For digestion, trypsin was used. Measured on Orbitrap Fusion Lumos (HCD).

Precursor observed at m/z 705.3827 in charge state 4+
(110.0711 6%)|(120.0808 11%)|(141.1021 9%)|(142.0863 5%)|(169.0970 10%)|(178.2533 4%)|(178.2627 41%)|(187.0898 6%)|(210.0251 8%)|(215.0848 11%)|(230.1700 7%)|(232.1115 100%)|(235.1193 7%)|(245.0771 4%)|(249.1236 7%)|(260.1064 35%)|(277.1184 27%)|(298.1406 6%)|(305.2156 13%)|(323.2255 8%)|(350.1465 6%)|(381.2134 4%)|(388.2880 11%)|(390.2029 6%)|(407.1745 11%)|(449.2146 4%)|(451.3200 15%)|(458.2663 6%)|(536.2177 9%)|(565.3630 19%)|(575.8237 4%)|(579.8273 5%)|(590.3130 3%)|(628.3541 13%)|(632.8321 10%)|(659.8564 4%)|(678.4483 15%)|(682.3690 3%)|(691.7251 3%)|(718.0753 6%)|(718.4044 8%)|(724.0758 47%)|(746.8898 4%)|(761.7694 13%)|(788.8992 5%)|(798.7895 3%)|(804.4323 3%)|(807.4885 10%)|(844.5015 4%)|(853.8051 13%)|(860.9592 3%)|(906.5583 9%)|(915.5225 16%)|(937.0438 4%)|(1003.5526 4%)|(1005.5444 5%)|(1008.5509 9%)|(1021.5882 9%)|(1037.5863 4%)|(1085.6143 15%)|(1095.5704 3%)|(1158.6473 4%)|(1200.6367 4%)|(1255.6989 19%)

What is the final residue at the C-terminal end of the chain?
Lysine, symbol K.

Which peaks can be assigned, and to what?
451.3200 (y(1) +K[TMTpro]), 565.3630 (y(2) +N), 678.4483 (y(3) +I), 807.4885 (y(4) +E), 906.5583 (y(5) +V), 1021.5882 (y(6) +D), 1158.6473 (y(7) +H), 579.8273 (y(7)^2), 1255.6989 (y(8) +P), 628.3541 (y(8)^2), 844.5015 (y(9)^2 +K[TMTpro]), 937.0438 (y(11)^2 +NA), 691.7251 (y(13)^3 +AE), 1085.6143 (y(14)^2 +P), 724.0758 (y(14)^3), 761.7694 (y(15)^3 +L), 853.8051 (y(17)^3 +FE), 260.1064 (b(2) +C[Carbamidomethyl]V), 407.1745 (b(3) +F), 536.2177 (b(4) +E), 232.1115 (a(2)), 141.1021 (internal PA-CO), 169.0970 (internal PA), 235.1193 (internal PH), 249.1236 (internal FE-CO), 277.1184 (internal FE), 298.1406 (internal PAE), 350.1465 (internal PHD), 390.2029 (internal FEL), 449.2146 (internal PHDV), 915.5225 (internal PAENAK[TMTpro]), 110.0711 (H immonium), 120.0808 (F immonium), 305.2156 (whole tag)

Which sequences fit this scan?
C[Carbamidomethyl]VFELPAENAK[TMTpro]PHDVEINK[TMTpro] 99%

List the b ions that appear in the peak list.
b2, b3 and b4.

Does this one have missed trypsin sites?
The peptide contains none.

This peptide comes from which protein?
Vesicle-associated membrane protein-associated protein B (Vapb, Q9QY76), residues 121 to 139.